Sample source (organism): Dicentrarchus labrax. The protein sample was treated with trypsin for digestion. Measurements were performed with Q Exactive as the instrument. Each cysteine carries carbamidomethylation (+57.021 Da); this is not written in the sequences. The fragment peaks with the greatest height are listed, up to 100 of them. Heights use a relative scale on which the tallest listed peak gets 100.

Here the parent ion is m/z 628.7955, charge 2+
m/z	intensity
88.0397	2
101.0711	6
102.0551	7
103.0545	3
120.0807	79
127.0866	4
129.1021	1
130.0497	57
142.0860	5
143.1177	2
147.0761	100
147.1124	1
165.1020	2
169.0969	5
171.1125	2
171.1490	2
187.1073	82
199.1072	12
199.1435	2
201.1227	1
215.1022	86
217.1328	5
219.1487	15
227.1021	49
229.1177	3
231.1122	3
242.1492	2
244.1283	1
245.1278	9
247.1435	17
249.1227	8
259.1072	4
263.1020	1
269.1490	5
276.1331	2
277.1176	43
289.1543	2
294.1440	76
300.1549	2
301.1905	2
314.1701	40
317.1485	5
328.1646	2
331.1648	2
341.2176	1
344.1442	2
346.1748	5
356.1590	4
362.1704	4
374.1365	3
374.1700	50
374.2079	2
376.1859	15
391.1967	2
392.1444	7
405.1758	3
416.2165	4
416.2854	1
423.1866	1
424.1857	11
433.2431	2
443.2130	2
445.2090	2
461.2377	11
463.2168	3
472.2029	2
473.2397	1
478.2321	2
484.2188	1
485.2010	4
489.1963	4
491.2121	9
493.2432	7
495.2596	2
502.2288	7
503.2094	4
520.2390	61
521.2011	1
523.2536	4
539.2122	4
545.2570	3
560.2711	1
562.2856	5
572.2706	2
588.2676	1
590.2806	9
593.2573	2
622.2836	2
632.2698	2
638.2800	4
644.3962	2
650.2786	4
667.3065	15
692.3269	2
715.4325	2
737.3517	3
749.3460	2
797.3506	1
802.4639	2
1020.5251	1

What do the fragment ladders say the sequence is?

The neutral mass of the precursor (m/z 628.7955, 2+) is 1255.576 Da.

y ladder, read from the C-terminal end, beginning with water plus a proton (19.018):
y1 147.0761: +128.0583 = Q
y2 294.1440: +147.0679 = F
y3 423.1866: +129.0426 = E
y4 520.2390: +97.0524 = P
y5 667.3065: +147.0675 = F
From the final y ion to the whole peptide (MH+): 589.28 = residues left unassigned

b ladder from the N-terminus, baseline proton = 1.007:
b2 215.1022: +214.0949 = perhaps D + V (order unknown)
b3 314.1701: +99.0679 = V
b4 461.2377: +147.0676 = F
b5 590.2806: +129.0429 = E
b6 737.3517: +147.0711 = F

Combined: (214.0949 Da)VFEFPEFQ. These steps give only the mass of each gap.

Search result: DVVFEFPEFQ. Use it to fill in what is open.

214.0949 Da is DV, whose residues add up to 214.095.
Total: 1255.576 Da calculated, 1255.576 Da from the precursor.

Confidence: 0.99
Annotated peaks:
- 88.0397: a1
- 101.0711: immonium Q
- 102.0551: immonium E
- 120.0807: immonium F
- 130.0497: y1-NH3
- 147.0761: y1
- 171.1490: internal-VV-CO
- 187.1073: a2
- 199.1072: internal-PE-CO
- 199.1435: internal-VV
- 215.1022: b2
- 217.1328: internal-FP-CO
- 219.1487: internal-VF-CO
- 227.1021: internal-PE
- 245.1278: internal-FP
- 247.1435: internal-VF
- 276.1331: y2-H2O
- 277.1176: y2-NH3
- 294.1440: y2
- 314.1701: b3
- 356.1590: internal-EFP-H2O
- 374.1700: internal-EFP
- 376.1859: internal-VFE
- 405.1758: y3-H2O
- 423.1866: y3
- 424.1857: internal-FEF
- 433.2431: a4
- 461.2377: b4
- 502.2288: y4-H2O
- 503.2094: y4-NH3
- 520.2390: y4
- 523.2536: internal-VFEF
- 562.2856: a5
- 572.2706: b5-H2O
- 590.2806: b5
- 650.2786: y5-NH3
- 667.3065: y5
- 737.3517: b6